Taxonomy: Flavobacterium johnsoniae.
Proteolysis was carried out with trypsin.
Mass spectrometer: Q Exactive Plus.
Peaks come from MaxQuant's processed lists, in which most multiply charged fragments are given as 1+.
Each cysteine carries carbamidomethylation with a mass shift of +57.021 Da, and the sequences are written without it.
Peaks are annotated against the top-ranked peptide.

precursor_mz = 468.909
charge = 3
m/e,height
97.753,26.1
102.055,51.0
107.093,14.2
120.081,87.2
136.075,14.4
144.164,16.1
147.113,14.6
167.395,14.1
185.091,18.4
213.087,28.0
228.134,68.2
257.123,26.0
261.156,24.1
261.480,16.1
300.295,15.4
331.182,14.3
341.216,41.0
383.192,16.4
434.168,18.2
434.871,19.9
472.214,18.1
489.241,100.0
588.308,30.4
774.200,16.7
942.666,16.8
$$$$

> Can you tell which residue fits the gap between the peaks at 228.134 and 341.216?
Between the peaks lies a gap of 113.082, matching leucine or isoleucine (L/I), for which the residue mass is 113.084.

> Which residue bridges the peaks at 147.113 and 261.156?
Difference 114.043, in line with asparagine (N) (residue mass 114.043).

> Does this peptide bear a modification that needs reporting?
No, none to report.

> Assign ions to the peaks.
y1+ +K at 147.113, y2+ +N at 261.156, y4+ +NN at 489.241, y5+ +V at 588.308, b2+ +IN at 228.134, b3+ +I at 341.216, y4-NH3+ at 472.214, Imm-E at 102.055, Imm-F at 120.081

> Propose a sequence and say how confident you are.
INIFEEAVNNNK
Estimated probability: 99%
Other possibilities: none close

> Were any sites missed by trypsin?
Count: 0.

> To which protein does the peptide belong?
Thioredoxin peroxidase (SAMN05444388_106147, A0A1M5Q1A2), residues 25 to 36; it is shared, with other genes numbering 1.